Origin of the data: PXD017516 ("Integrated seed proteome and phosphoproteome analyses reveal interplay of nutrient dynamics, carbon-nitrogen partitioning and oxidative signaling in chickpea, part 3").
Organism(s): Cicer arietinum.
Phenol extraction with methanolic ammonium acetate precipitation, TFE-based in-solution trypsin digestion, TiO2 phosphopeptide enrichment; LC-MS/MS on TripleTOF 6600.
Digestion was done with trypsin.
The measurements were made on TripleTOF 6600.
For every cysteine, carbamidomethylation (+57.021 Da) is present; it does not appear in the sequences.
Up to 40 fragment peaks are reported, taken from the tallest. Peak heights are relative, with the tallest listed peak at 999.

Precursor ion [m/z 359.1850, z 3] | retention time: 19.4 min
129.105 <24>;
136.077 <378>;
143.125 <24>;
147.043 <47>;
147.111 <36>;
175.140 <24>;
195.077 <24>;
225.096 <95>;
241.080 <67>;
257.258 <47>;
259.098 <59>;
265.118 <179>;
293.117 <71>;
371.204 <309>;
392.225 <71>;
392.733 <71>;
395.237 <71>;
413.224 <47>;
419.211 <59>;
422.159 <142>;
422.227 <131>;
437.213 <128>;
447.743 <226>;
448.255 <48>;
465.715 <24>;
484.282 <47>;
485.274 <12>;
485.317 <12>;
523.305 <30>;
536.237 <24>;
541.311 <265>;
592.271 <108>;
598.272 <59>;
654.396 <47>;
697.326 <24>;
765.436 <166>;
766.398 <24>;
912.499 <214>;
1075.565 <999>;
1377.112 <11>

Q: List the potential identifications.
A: YEELGLSHK
Certainty: confident, 99%

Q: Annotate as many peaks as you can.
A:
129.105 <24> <none>;
136.077 <378> <Y immonium>;
143.125 <24> <none>;
147.043 <47> <none>;
147.111 <36> <y1>;
175.140 <24> <none>;
195.077 <24> <none>;
225.096 <95> <none>;
241.080 <67> <none>;
257.258 <47> <none>;
259.098 <59> <none>;
265.118 <179> <a2>;
293.117 <71> <b2>;
371.204 <309> <y3>;
392.225 <71> <y7++>;
392.733 <71> <none>;
395.237 <71> <none>;
413.224 <47> <none>;
419.211 <59> <none>;
422.159 <142> <b3>;
422.227 <131> <none>;
437.213 <128> <none>;
447.743 <226> <y8-H2O++>;
448.255 <48> <none>;
465.715 <24> <none>;
484.282 <47> <y4>;
485.274 <12> <none>;
485.317 <12> <none>;
523.305 <30> <y5-H2O>;
536.237 <24> <none>;
541.311 <265> <y5>;
592.271 <108> <b5>;
598.272 <59> <none>;
654.396 <47> <y6>;
697.326 <24> <none>;
765.436 <166> <y7-H2O>;
766.398 <24> <y7-NH3>;
912.499 <214> <none>;
1075.565 <999> <none>;
1377.112 <11> <none>

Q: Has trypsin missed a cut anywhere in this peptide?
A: The peptide contains none.

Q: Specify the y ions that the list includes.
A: y1, y3, y4, y5, y6 and y7.

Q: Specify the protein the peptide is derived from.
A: Myosin-9 isoform X1 (LOC101513296, A0A3Q7YFX4), residues 131 to 139.

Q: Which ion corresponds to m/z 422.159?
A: mz=422.159; ion=b3; description=the first 3 residues (YEE), charge 1+